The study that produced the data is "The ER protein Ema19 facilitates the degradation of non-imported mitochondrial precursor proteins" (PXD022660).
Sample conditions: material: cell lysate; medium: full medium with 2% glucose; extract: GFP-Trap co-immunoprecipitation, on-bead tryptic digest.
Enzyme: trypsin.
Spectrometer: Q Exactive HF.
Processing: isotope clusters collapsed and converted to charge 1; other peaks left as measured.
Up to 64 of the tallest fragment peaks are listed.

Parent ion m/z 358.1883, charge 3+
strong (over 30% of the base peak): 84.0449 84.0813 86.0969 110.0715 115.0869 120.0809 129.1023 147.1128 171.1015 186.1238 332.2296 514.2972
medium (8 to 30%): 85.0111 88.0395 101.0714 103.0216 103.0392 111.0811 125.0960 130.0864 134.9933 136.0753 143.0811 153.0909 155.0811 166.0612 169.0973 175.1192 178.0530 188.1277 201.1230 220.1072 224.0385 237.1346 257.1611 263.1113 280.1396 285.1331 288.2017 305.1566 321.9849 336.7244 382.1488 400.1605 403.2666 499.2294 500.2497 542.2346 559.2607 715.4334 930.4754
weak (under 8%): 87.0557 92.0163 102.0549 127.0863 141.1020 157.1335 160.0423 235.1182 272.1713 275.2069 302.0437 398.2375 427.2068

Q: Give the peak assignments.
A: 147.1128 y1 | 275.2069 y2 | 332.2296 y3 | 403.2666 y4 | 930.4754 y8 | 143.0811 b1 | 280.1396 b2 | 427.2068 b3 | 542.2346 b4 | 129.1023 y1-H2O | 130.0864 y1-NH3 | 514.2972 y5-NH3 | 115.0869 a1 | 257.1611 AGK internal | 400.1605 HFD internal | 84.0449 immonium Q-NH3 | 84.0813 immonium K-NH3 | 88.0395 immonium D | 101.0714 immonium Q | 110.0715 immonium H | 120.0809 immonium F

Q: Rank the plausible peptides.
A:
- (carb)-VHFDQAGKK (high)